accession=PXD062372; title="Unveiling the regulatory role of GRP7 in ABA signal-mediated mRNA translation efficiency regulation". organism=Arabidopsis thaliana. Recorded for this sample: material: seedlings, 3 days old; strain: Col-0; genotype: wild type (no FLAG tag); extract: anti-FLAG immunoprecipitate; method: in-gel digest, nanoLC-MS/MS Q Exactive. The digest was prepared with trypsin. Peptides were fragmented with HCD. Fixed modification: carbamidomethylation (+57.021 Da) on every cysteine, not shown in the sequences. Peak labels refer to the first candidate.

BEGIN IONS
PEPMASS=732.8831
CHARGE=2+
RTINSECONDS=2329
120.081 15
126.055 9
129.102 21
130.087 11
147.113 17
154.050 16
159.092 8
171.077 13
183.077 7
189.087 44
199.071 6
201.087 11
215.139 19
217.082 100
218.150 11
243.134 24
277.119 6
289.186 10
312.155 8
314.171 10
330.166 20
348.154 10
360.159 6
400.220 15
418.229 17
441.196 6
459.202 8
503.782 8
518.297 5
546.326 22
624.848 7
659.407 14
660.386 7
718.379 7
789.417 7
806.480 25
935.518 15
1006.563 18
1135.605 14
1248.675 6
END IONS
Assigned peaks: 147.113 = y1 +K | 218.150 = y2 +A | 289.186 = y3 +A | 418.229 = y4 +E | 546.326 = y5 +K | 659.407 = y6 +I | 806.480 = y7 +F | 935.518 = y8 +E | 1006.563 = y9 +A | 503.782 = y9 2+ | 1135.605 = y10 +E | 1248.675 = y11 +L | 624.848 = y11 2+ | 217.082 = b2 +SE | 330.166 = b3 +L | 459.202 = b4 +E | 129.102 = y1-H2O | 130.087 = y1-NH3 | 400.220 = y4-H2O | 199.071 = b2-H2O | 312.155 = b3-H2O | 441.196 = b4-H2O | 189.087 = a2 | 183.077 = internal-EA-H2O | 201.087 = internal-EA | 215.139 = internal-EL-CO | 243.134 = internal-EL | 277.119 = internal-EF | 314.171 = internal-LEA | 348.154 = internal-AEF | 518.297 = internal-EFIK | 120.081 = immonium F
Candidates, best first:
- SELEAEFIKEAAK [secure]
Share of listed intensity explained: 88% | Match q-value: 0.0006 | Precursor neutral mass: 1463.752 Da | Order not shown by the fragments: S1-E2